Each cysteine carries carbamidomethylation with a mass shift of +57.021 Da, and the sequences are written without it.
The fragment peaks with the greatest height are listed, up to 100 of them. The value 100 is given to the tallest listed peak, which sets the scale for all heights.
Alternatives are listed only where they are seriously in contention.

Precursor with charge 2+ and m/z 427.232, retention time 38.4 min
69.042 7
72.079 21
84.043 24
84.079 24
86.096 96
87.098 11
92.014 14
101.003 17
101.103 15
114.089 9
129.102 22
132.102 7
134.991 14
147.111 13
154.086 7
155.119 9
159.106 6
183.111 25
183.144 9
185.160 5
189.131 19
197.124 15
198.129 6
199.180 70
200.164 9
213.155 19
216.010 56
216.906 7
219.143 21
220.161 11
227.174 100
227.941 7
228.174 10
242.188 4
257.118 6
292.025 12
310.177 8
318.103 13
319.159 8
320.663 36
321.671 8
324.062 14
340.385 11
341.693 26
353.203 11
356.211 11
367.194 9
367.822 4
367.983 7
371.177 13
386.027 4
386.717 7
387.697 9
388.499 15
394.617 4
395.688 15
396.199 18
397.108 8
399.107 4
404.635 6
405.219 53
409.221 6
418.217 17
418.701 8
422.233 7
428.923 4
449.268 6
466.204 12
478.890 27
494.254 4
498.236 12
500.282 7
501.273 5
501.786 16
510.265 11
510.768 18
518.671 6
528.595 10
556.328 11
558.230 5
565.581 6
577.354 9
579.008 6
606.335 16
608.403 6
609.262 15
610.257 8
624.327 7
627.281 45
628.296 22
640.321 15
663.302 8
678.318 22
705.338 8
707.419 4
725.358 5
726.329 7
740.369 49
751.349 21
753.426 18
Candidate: LLEMGYK, probability 90%
Mods: none | Calculated monoisotopic mass: 852.4415 Da | Measured neutral mass: 852.449 Da
Fragment assignments:
- 84.043: immonium E-H2O
- 86.096: immonium L/I
- 87.098: immonium L/I 13C
- 129.102: y1-H2O
- 147.111: y1
- 199.180: a2
- 227.174: b2
- 228.174: b2 13C
- 310.177: y2
- 356.211: b3
- 367.194: y3
- 418.217: prec-H2O^2
- 498.236: y4
- 609.262: y5-H2O
- 610.257: y5-NH3
- 627.281: y5
- 740.369: y6

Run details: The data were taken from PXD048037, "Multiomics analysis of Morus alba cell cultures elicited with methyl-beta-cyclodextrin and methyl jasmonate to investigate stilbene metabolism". The material is from Morus alba. Recorded for this sample: material: suspension culture cells; extract: total protein, phenol extraction, tryptic digest; time: 72 h. Protein digestion was performed with trypsin. Mass spectrometer: 6550 iFunnel Q-TOF LC/MS. Fragmentation method: CID.